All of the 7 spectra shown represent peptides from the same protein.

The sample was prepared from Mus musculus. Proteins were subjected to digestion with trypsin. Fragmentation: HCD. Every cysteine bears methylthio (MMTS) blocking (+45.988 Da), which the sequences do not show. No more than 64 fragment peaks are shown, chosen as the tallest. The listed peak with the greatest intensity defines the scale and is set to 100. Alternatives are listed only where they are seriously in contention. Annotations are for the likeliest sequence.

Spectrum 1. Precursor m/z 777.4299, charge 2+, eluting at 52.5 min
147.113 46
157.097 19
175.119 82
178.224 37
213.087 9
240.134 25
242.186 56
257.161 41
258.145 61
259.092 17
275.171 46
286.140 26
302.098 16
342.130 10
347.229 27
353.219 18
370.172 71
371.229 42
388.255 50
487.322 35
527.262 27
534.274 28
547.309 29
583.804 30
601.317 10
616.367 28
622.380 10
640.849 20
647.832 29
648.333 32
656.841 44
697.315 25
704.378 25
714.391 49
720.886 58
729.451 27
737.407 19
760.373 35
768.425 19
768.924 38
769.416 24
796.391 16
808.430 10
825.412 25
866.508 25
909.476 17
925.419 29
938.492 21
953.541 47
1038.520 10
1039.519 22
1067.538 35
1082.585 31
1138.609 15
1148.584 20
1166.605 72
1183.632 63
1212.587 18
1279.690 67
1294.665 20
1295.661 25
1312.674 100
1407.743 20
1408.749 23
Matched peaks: y(1) +K 147.113; y(2) +Q 275.171; y(3) +L 388.255; y(4) +V 487.322; y(5) +E 616.367; y(6) +L 729.451; y(7) +H 866.508; y(8) +S 953.541; y(9) +E 1082.585; y(10) +T 1183.632; y(11) +E 1312.674; y(11) 2+ 656.841; y(12) 2+ +K 720.886; b(2) +LK 242.186; b(3) +E 371.229; b(5) +TE 601.317; b(7) +SH 825.412; b(8) +L 938.492; b(9) +E 1067.538; b(9) 2+ 534.274; b(10) +V 1166.605; b(10) 2+ 583.804; b(11) +L 1279.690; b(12) +Q 1407.743; b(12) 2+ 704.378; y(2)-H2O 257.161; y(2)-NH3 258.145; y(11)-H2O 1294.665; y(11)-H2O 2+ 647.832; y(11)-NH3 2+ 648.333; b(3)-H2O 353.219; b(10)-H2O 1148.584; a(10) 1138.609; parent-H2O 2+ 768.425; parent-NH3 2+ 768.924; y(11)-H2O 13C 1295.661; b(12) 13C 1408.749
Shortlist:
#1 LKETESHLEVLQK [99%]

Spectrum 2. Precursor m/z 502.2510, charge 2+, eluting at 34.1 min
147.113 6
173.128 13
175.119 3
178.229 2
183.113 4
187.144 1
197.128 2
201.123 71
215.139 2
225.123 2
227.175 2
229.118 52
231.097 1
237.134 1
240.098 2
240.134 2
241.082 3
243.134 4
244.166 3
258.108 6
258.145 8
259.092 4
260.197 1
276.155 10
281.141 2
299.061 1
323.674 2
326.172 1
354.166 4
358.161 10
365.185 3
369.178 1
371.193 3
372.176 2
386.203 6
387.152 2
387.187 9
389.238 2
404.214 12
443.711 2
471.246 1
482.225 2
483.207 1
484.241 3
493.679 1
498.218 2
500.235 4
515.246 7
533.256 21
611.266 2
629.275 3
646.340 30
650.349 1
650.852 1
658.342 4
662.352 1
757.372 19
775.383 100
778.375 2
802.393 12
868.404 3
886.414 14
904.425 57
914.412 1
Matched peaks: y(1) +K 147.113; y(2) +E 276.155; y(3) +Q 404.214; y(4) +E 533.256; y(5) +L 646.340; y(5) 2+ 323.674; y(6) +E 775.383; y(7) +E 904.425; b(2) +VE 229.118; b(3) +E 358.161; b(4) +L 471.246; y(2)-H2O 258.145; y(3)-H2O 386.203; y(3)-NH3 387.187; y(4)-H2O 515.246; y(6)-H2O 757.372; y(7)-H2O 886.414; y(7)-H2O 2+ 443.711; a(2) 201.123; internal EL-CO 215.139; internal EL-H2O 225.123; internal EE-CO 231.097; internal EQ-H2O 240.098; internal EE-H2O 241.082; internal EL 243.134; internal EQ 258.108; internal EE 259.092; internal EEL-H2O 354.166; internal LEQ 371.193; internal EEL 372.176; internal EQE 387.152; internal ELEQ 500.235
Shortlist:
#1 VEELEQEK [99%]

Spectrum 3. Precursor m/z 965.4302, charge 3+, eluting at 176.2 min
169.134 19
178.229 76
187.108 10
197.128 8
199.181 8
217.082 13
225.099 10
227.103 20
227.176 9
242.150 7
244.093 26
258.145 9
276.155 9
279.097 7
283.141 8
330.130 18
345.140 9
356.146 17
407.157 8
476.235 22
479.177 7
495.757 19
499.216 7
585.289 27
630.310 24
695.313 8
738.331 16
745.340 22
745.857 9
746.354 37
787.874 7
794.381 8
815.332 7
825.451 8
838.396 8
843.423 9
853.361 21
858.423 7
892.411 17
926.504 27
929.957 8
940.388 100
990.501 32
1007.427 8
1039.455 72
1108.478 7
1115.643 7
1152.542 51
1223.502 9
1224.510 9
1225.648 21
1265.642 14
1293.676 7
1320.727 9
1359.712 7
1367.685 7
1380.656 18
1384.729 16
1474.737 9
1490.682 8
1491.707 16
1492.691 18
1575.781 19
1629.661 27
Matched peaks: y(2) +EK 276.155; y(4) +AE 476.235; y(6) +FD 738.331; y(7) +D 853.361; y(8) +S 940.388; y(9) +V 1039.455; y(10) +L 1152.542; y(11) +I 1265.642; y(12) +D 1380.656; b(6) 630.310; b(7) +D 745.340; b(8) +F 892.411; b(9) +D 1007.427; b(10) +T 1108.478; b(11) +D 1223.502; b(14) +QYD 1629.661; b(14) 2+ 815.332; y(2)-H2O 258.145; b(3)-H2O 283.141; b(5)-H2O 499.216; internal VS 187.108; internal IL-CO 199.181; internal SE 217.082; internal IL 227.176; internal DQ 244.093; internal YD 279.097; internal AEE 330.130; internal TDQ 345.140; internal DQY 407.157; internal DFDT 479.177; b(11) 13C 1224.510
Shortlist:
#1 DGKSELDFDTDQYDILVSDFDAEEK [99%]

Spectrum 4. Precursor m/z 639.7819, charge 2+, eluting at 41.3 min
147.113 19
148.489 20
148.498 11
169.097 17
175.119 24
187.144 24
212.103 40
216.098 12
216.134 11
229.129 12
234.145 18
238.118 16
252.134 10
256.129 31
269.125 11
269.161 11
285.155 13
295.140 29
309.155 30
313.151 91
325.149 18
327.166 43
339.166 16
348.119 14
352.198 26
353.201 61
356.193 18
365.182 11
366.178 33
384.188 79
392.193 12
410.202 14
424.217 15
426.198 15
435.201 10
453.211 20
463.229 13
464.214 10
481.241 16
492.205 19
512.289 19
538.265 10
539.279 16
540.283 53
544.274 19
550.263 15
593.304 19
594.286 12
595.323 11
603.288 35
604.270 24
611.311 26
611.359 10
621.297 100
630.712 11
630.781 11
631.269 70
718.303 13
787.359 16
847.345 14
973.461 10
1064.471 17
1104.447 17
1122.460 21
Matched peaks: y(1) +R 175.119; y(6) 787.359; y(8) +SV 973.461; y(9) +C 1122.460; b(4) 492.205; b(6) +PE 718.303; b(7) +E 847.345; b(9) +QE 1104.447; y(7)-NH3 2+ 435.201; a(4) 464.214; parent-H2O 2+ 630.781; parent-NH3 2+ 631.269
Shortlist:
#1 RCSVPEEQER [99%]

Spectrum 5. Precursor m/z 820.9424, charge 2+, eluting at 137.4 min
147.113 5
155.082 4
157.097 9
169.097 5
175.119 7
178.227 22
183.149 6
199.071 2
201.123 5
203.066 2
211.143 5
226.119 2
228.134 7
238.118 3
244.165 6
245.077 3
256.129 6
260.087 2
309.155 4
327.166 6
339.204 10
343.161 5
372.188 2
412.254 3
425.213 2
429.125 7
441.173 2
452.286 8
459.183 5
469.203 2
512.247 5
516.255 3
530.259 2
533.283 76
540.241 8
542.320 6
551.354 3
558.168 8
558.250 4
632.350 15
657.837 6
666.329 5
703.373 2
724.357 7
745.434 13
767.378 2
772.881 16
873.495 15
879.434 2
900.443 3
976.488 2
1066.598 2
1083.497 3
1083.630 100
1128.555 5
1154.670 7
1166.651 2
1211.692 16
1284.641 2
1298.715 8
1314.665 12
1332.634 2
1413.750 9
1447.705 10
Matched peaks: y(1) +R 175.119; y(4) +PFN 533.283; y(5) +V 632.350; y(6) +L 745.434; y(7) +Q 873.495; y(9) +PI 1083.630; y(9) 2+ 542.320; y(10) +A 1154.670; y(11) +G 1211.692; y(12) +S 1298.715; y(13) +D 1413.750; b(2) +GV 157.097; b(3) +A 228.134; b(4) +D 343.161; b(7) +SGA 558.250; y(4)-NH3 516.255; y(9)-NH3 1066.598; b(6)-H2O 469.203; b(7)-H2O 540.241; a(7) 530.259; internal AP 169.097; internal PI-CO 183.149; internal DS 203.066; internal PI 211.143; internal GAP 226.119; internal DSG 260.087; internal PIQ 339.204; internal PIQL 452.286; internal PIQLV 551.354
Shortlist:
#1 GVADSGAPIQLVPFNR [99%]

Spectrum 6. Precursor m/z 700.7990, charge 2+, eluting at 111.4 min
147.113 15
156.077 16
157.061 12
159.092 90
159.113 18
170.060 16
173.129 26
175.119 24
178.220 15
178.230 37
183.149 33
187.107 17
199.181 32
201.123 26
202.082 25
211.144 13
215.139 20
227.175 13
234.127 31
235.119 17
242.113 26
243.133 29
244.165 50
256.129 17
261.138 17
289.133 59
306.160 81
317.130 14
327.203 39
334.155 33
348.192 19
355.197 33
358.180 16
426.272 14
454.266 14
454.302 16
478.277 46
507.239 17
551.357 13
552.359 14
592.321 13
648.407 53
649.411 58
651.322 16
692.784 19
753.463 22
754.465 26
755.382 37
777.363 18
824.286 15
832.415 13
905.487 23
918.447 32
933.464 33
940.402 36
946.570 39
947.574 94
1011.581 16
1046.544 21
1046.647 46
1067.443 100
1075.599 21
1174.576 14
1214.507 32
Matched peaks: y(1) +K 147.113; y(2) +P 244.165; y(4) +PH 478.277; y(5) +N 592.321; y(6) +Y 755.382; y(7) +Y 918.447; y(8) +C 1067.443; y(9) +F 1214.507; b(2) +WF 334.155; a(2) 306.160; immonium W 159.092
Shortlist:
#1 WFCYYNPHPK [99%]

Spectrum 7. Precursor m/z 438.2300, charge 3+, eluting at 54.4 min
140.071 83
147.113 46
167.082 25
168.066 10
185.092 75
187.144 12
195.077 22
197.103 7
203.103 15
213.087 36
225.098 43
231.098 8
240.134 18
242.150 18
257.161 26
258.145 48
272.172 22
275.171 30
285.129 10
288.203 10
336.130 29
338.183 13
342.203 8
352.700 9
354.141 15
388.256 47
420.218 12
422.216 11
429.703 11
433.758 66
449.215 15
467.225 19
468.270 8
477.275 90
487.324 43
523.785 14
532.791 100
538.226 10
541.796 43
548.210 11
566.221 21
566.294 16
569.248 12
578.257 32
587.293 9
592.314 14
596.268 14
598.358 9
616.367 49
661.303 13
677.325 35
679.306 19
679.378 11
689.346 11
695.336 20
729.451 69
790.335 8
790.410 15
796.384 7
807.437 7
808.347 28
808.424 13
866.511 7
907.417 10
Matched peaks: y(1) +K 147.113; y(2) +Q 275.171; y(3) +L 388.256; y(4) +V 487.324; y(5) +E 616.367; y(6) +L 729.451; y(7) +H 866.511; y(7) 2+ 433.758; y(8) 2+ +S 477.275; y(9) 2+ +E 541.796; y(10) 2+ +T 592.314; b(2) +ET 231.098; y(2)-H2O 257.161; y(2)-NH3 258.145; y(5)-H2O 598.358; y(8)-H2O 2+ 468.270; y(9)-H2O 2+ 532.791; b(2)-H2O 213.087; b(5)-H2O 566.221; b(6)-H2O 679.306; b(7)-H2O 808.347; b(8)-H2O 907.417; a(2) 203.103; internal SH-CO 197.103; internal SH 225.098; internal LQ 242.150; internal ESH-H2O 336.130; internal SHL 338.183; internal LEV 342.203; internal ESH 354.141; internal ESHL 467.225
Shortlist:
#1 ETESHLEVLQK [99%]

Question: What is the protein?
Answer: MORC family CW-type zinc finger protein 4 (Morc4, Q8BMD7).

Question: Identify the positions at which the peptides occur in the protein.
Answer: DGKSELDFDTDQYDILVSDFDAEEK (228-252), WFCYYNPHPK (448-457), RCSVPEEQER (460-469), GVADSGAPIQLVPFNR (694-709), VEELEQEK (784-791), LKETESHLEVLQK (851-863), ETESHLEVLQK (853-863).

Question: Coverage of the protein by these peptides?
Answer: 9% coverage, from 82 of 928 residues.